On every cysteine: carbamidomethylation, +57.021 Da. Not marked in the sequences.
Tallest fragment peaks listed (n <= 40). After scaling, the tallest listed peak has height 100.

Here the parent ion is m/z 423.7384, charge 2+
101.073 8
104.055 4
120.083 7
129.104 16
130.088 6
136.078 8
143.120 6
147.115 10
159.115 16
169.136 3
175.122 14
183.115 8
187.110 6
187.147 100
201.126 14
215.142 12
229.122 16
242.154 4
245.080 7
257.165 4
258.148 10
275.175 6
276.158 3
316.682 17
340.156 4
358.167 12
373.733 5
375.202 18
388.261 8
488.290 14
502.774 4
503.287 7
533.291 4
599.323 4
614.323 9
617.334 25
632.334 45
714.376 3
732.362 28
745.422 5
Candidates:
#1 TIEDLQK (99%)
Modifications: none
Error: +15.1 ppm
Explained intensity: 61%
Backbone bonds with an ion: 6 of 6
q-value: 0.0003
Taxon: Brochothrix thermosphacta
Order taken from the database: none
Ions assigned:
m/z 147.115: y1
m/z 275.175: y2
m/z 388.261: y3
m/z 503.287: y4
m/z 632.334: y5
m/z 745.422: y6
m/z 215.142: b2
m/z 129.104: y1-H2O
m/z 130.088: y1-NH3
m/z 257.165: y2-H2O
m/z 258.148: y2-NH3
m/z 614.323: y5-H2O
m/z 187.147: a2
m/z 201.126: internal-DL-CO
m/z 229.122: internal-DL
m/z 242.154: internal-LQ
m/z 245.080: internal-ED
m/z 340.156: internal-IED-H2O
m/z 358.167: internal-IED
m/z 101.073: imm. Q

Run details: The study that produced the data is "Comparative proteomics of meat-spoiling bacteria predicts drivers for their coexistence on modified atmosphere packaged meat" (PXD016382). Recorded for this sample: material: bacterial cells; medium: meat simulation medium; time: exponential growth phase. Digestion protease: trypsin. The fragmentation method was HCD, and the measurements were made on Q Exactive HF-X.